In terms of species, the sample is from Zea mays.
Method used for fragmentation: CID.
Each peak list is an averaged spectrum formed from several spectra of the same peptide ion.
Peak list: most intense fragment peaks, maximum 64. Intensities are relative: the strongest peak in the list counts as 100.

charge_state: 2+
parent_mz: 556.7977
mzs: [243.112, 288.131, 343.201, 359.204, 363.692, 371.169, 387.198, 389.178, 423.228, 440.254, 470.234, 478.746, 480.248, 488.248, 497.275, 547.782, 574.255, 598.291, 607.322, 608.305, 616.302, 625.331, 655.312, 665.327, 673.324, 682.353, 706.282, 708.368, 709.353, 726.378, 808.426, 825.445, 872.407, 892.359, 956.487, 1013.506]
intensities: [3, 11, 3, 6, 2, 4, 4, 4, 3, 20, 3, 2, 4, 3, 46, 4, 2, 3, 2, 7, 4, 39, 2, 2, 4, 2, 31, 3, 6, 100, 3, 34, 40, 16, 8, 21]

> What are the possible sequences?
1. VGMVTQGPPAR	near certain, 99%

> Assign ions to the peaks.
y3 at 343.201, y4 at 440.254, y5 at 497.275, y6 at 625.331, y7 at 726.378, y7^2 at 363.692, y8 at 825.445, y9 at 956.487, y9^2 at 478.746, y10 at 1013.506, b3 at 288.131, b4 at 387.198, b5 at 488.248, b6 at 616.302, b7 at 673.324, y4-NH3 at 423.228, y5-NH3 at 480.248, y6-NH3 at 608.305, y7-H2O at 708.368, y7-NH3 at 709.353, y8-NH3 at 808.426, b5-H2O at 470.234, b6-H2O at 598.291, b7-H2O at 655.312, a4 at 359.204, precursor-H2O^2 at 547.782, internal GMVT at 389.178

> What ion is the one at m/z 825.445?
Ion: y8. m/z: 825.445. Corresponds to the last 8 residues (VTQGPPAR), charge 1+.

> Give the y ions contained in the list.
y3, y4, y5, y6, y7, y8, y9 and y10.